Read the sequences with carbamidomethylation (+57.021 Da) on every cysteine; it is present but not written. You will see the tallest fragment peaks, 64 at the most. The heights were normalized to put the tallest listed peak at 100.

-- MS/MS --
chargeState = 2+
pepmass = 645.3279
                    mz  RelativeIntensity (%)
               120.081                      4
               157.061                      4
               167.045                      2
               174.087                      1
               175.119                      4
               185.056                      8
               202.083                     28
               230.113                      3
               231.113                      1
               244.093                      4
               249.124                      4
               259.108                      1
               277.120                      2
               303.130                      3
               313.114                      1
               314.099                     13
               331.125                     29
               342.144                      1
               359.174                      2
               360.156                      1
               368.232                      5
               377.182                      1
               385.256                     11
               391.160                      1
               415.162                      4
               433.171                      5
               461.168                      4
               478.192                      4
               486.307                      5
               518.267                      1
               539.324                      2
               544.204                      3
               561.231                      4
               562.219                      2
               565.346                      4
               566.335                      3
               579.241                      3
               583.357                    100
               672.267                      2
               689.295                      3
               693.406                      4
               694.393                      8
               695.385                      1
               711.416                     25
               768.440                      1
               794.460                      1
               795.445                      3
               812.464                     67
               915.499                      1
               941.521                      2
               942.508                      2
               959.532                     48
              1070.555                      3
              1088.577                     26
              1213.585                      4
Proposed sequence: SNEFTQPTPIR (near certain, 99%)
Calculated mass: 1288.6412 Da | Bonds covered: 8 of 10 | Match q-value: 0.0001 | Protein match: phosphoinositide 5-phosphatase (LOC113497272, A0A7E5VW39) | Location: 524-534 | Taxon: Trichoplusia ni | Order not fixed by the main ion series: S1-N2, P9-I10
Peak identities:
* 175.119 = y1
* 385.256 = y3
* 486.307 = y4
* 583.357 = y5
* 711.416 = y6
* 812.464 = y7
* 959.532 = y8
* 1088.577 = y9
* 202.083 = b2
* 331.125 = b3
* 478.192 = b4
* 579.241 = b5
* 368.232 = y3-NH3
* 565.346 = y5-H2O
* 566.335 = y5-NH3
* 693.406 = y6-H2O
* 694.393 = y6-NH3
* 794.460 = y7-H2O
* 941.521 = y8-H2O
* 942.508 = y8-NH3
* 1070.555 = y9-H2O
* 185.056 = b2-NH3
* 313.114 = b3-H2O
* 314.099 = b3-NH3
* 461.168 = b4-NH3
* 561.231 = b5-H2O
* 562.219 = b5-NH3
* 689.295 = b6-H2O
* 174.087 = a2
* 303.130 = a3
* 230.113 = TQ internal
* 231.113 = FT-H2O internal
* 244.093 = NE internal
* 249.124 = FT internal
* 259.108 = EF-H2O internal
* 277.120 = EF internal
* 359.174 = FTQ-H2O internal
* 377.182 = FTQ internal
* 391.160 = NEF internal
* 120.081 = imm. F

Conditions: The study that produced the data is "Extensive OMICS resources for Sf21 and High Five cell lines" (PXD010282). Organisms in this study: Spodoptera frugiperda and Trichoplusia ni. The protease here was trypsin. The peak lists were processed by MaxQuant, which moves fragments of known charge to their 1+ m/z.